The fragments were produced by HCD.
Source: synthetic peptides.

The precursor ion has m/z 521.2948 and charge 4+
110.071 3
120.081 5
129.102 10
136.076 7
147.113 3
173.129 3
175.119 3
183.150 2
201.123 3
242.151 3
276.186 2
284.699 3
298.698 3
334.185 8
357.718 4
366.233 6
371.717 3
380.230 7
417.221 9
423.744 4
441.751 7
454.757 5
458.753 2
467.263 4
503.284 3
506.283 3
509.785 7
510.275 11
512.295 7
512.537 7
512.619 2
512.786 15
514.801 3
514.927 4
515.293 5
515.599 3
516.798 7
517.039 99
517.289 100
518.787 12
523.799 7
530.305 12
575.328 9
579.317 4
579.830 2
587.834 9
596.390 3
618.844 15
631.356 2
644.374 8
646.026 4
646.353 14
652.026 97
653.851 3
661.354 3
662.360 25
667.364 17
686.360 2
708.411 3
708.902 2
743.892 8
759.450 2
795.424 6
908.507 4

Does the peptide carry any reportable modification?
No.

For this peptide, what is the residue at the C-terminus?
That is arginine (R).

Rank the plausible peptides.
KPRTIYSSLQLQHLNQR
Conf.: very strong

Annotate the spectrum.
175.119: y_1 | 417.221: y_3 | 530.305: y_4 | 667.364: y_5 | 334.185: y_5^2 | 795.424: y_6 | 908.507: y_7 | 454.757: y_7^2 | 518.787: y_8^2 | 575.328: y_9^2 | 618.844: y_10^2 | 662.360: y_11^2 | 743.892: y_12^2 | 652.026: y_16^3 | 596.390: b_5 | 298.698: b_5^2 | 759.450: b_6 | 380.230: b_6^2 | 423.744: b_7^2 | 467.263: b_8^2 | 523.799: b_9^2 | 587.834: b_10^2 | 644.374: b_11^2 | 708.411: b_12^2 | 512.295: y_4-H2O | 510.275: y_8-NH3^2 | 653.851: y_11-NH3^2 | 371.717: b_6-NH3^2 | 458.753: b_8-NH3^2 | 514.801: b_9-H2O^2 | 515.293: b_9-NH3^2 | 579.317: b_10-NH3^2 | 516.798: precursor-H2O^4 | 517.039: precursor-NH3^4 | 173.129: int. SL-CO | 201.123: int. SL | 242.151: int. LQ | 631.356: int. PRTIY | 110.071: H immonium | 136.076: Y immonium | 517.289: precursor-NH3^4 13C

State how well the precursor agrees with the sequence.
Calculation gives m/z 521.2946, hence an error of +0.3 ppm.

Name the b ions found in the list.
b5, b6, b7, b8, b9, b10, b11 and b12.